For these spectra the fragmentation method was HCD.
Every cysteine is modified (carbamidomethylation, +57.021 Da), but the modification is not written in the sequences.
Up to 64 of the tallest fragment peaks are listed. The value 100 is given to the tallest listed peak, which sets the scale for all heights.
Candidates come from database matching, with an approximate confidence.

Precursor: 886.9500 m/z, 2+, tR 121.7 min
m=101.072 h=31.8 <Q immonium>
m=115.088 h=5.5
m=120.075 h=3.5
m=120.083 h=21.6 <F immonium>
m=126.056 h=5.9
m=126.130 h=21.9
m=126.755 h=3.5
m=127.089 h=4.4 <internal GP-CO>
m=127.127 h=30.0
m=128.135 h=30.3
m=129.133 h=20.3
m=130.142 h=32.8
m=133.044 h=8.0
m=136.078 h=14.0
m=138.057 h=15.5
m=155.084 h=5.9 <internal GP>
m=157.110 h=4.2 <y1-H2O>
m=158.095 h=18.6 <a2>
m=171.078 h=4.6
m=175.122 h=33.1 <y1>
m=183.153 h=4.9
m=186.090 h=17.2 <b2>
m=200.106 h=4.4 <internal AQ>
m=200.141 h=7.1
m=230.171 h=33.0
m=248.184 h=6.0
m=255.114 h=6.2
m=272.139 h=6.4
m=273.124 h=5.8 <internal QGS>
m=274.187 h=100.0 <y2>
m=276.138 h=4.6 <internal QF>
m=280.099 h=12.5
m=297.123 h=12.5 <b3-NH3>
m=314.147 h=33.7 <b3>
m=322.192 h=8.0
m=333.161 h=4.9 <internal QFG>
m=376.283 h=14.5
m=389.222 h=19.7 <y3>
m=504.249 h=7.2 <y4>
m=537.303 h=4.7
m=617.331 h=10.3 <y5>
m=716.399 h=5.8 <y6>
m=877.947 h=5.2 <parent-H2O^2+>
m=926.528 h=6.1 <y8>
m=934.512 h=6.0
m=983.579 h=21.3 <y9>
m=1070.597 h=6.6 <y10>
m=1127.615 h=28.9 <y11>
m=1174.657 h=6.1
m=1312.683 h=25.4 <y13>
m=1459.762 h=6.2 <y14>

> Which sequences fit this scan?
NAQFGQGSGPIVLDDVR
Certainty: 99%

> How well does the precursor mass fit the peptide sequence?
m/z calculated: 886.9499. Resulting error: +0.1 ppm.